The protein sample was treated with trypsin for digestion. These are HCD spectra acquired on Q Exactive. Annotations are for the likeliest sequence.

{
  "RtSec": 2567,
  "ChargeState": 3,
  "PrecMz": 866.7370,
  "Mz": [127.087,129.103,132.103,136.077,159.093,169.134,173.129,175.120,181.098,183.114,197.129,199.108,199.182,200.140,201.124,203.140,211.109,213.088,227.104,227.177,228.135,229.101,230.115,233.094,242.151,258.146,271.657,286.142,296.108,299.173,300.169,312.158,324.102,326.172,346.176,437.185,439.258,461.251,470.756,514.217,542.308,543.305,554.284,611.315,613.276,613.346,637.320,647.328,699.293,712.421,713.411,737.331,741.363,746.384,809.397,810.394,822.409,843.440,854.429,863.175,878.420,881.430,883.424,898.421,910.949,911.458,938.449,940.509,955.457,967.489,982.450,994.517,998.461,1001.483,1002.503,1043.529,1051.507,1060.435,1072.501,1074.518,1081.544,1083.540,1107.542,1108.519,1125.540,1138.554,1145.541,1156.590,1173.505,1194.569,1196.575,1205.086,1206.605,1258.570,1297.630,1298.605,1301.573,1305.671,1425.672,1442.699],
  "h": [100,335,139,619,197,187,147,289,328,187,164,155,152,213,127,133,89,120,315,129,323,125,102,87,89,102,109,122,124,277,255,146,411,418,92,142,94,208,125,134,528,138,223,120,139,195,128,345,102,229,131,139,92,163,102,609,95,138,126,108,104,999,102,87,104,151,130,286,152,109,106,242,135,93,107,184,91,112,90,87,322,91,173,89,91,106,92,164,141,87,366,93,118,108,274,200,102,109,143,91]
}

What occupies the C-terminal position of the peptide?
That is arginine (R).

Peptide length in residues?
The peptide has 21 residues.

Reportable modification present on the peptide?
Yes, the peptide bears carbamidomethylation on C2, deamidation on N5 and carbamidomethylation on C7.

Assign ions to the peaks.
y1 +R at 175.120 | y4 +NAT at 461.251 | y5 +W at 647.328 | y6 +Y at 810.394 | y7 +A at 881.430 | y8 +I at 994.517 | y9 +S at 1081.544 | y10 +D at 1196.575 | y11 +T at 1297.630 | y12 +Q at 1425.672 | b2 +YC[Carbamidomethyl] at 324.102 | b3 +L at 437.185 | b6 +GN[Deamidated]K at 737.331 | b8 +C[Carbamidomethyl]Y at 1060.435 | b9 +L at 1173.505 | b10 +Q at 1301.573 | y18-H2O²⁺ at 1072.501 | a2 at 296.108 | int LGN[Deamidated] at 286.142 | imm Y at 136.077 | imm W at 159.093

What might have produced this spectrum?
1. YC[Carbamidomethyl]LGN[Deamidated]KC[Carbamidomethyl]YLQTDSIAYWNATR, 90%

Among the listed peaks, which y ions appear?
y1, y4, y5, y6, y7, y8, y9, y10, y11 and y12.

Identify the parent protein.
Lens fiber membrane intrinsic protein (LIM2, P55344), residues 45 to 65.

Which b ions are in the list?
b2, b3, b6, b8, b9 and b10.